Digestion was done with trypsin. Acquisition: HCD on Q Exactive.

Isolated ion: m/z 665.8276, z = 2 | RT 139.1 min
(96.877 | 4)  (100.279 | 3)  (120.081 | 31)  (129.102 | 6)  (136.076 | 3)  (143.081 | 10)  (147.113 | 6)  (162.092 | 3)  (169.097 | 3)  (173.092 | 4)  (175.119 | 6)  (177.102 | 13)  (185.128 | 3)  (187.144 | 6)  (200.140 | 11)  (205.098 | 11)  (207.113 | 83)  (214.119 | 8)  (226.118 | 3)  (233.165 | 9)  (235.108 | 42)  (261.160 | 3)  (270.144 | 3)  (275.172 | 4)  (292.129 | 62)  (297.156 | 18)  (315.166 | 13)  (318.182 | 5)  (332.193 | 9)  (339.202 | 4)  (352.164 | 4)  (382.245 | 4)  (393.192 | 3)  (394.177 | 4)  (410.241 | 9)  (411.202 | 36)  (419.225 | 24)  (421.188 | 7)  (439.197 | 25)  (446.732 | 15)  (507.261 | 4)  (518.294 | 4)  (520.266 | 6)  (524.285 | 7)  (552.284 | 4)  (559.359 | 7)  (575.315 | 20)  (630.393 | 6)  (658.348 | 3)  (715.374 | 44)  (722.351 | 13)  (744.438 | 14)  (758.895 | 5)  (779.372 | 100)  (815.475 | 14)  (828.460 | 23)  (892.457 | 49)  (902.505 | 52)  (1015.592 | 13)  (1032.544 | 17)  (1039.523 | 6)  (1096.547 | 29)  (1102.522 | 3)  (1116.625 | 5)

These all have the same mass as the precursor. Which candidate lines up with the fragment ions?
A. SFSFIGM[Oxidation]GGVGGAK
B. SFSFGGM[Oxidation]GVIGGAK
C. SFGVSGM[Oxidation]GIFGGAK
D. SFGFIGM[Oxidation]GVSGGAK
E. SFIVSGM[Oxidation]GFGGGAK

Candidate D. Matched b and y ions: 5 for A, 5 for B, 8 for C, 17 for D and 6 for E.

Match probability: 0.99
Ions assigned:
ion	m/z
y9	779.372
a2	207.113
b3	292.129
y10	892.457
y9-CH4SO	715.374
b2	235.108
a4	411.202
immonium F	120.081
y12	1096.547
b4	439.197
y5	419.225
y10-CH4SO	828.460
y7	575.315
y12-CH4SO	1032.544
y10²⁺	446.732
int(FG-CO)	177.102
y8	722.351
y4-NH3	315.166
y2-H2O	200.140
int(FG)	205.098
int(FI-CO)	233.165
y4	332.193
b4-H2O	421.188
a5	524.285
y1	147.113
y11	1039.523
y1-H2O	129.102
y11²⁺	520.266
int(GFI)	318.182
int(FGF)	352.164
b5	552.284
y3	275.172
y6	518.294
y8-CH4SO	658.348
int(FI)	261.160
Probable co-eluting peptide: AAATISANASAIIR [z=2] - b2 143.081, y1 175.119, b3 214.119, y5 559.359, y6 630.393, y7 744.438, y8 815.475, y9 902.505, y10 1015.592